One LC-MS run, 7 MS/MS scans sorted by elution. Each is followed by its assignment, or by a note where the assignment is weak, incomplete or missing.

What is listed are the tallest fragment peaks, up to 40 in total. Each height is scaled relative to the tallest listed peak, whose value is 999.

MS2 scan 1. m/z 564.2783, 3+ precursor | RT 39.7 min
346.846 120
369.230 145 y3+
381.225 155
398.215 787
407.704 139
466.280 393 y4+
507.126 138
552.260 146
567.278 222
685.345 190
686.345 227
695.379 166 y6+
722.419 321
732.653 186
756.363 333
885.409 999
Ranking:
1) DIEPEQHFTQPPPR - about even

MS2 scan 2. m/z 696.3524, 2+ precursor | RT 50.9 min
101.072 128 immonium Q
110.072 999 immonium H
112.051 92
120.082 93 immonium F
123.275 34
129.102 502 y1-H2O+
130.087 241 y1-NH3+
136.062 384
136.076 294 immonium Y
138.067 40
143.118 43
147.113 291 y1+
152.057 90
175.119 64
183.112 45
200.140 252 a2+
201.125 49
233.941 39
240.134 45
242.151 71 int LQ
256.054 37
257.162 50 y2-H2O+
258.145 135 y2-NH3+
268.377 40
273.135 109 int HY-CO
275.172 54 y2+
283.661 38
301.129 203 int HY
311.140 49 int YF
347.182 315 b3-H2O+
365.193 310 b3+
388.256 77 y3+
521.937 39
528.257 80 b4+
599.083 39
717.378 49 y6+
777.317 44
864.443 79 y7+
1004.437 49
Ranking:
1) NLHYFVDDLQK - almost certain

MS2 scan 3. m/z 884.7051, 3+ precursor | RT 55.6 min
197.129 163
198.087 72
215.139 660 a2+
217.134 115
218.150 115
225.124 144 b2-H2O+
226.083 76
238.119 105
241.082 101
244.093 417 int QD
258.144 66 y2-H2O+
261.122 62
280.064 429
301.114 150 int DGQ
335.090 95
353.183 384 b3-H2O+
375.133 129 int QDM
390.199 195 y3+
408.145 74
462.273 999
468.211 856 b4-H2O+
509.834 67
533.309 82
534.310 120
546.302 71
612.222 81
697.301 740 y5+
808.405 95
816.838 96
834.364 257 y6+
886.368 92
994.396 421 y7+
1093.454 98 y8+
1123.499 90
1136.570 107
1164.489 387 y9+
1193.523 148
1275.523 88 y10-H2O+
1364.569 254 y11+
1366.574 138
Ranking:
1) EIQDMIEEDGQAEAVC[Carbamidomethyl]HFC[Carbamidomethyl]NEK - highly likely

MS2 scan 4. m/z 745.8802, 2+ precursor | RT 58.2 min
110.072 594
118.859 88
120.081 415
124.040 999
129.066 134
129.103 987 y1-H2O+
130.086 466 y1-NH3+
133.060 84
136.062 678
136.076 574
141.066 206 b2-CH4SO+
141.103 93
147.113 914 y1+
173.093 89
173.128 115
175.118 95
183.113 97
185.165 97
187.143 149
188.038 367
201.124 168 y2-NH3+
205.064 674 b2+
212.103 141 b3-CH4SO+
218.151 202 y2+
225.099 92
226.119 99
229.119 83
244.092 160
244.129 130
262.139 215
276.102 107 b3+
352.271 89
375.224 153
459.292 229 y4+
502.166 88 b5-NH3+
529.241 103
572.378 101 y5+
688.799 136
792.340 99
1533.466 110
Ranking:
1) GM[Oxidation]ADQDITAILQAK - highly likely

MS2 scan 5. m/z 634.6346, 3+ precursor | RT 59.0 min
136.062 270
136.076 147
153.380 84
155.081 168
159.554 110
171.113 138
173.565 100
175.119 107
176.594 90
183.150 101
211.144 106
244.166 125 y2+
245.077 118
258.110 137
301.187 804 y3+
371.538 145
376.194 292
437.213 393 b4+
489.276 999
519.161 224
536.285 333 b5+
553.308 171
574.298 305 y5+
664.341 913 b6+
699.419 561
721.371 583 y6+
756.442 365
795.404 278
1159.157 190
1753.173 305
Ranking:
1) DALHVQMADEAFC[Carbamidomethyl]IGPK - highly likely

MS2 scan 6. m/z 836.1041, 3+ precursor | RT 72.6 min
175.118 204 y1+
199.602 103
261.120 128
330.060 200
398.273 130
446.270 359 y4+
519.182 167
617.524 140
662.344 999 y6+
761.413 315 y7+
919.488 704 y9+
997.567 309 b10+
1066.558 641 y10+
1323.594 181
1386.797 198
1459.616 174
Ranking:
1) KGDIVIGNLSWQEFSAVSESALR - highly likely

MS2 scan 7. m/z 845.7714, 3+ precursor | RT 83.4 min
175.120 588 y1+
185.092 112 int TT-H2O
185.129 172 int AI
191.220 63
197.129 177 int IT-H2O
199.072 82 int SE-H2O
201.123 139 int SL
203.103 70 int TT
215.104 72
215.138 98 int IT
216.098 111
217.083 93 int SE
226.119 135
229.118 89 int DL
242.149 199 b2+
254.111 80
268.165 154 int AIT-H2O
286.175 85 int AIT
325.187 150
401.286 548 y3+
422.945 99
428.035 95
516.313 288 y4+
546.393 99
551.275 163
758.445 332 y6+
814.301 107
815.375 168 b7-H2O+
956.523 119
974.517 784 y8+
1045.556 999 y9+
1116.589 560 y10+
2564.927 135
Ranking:
1) QLNENSFAITTSLAASEIEDLIR - highly likely

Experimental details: Sample conditions: organism: Bacillus sp. Cleavage enzyme: trypsin.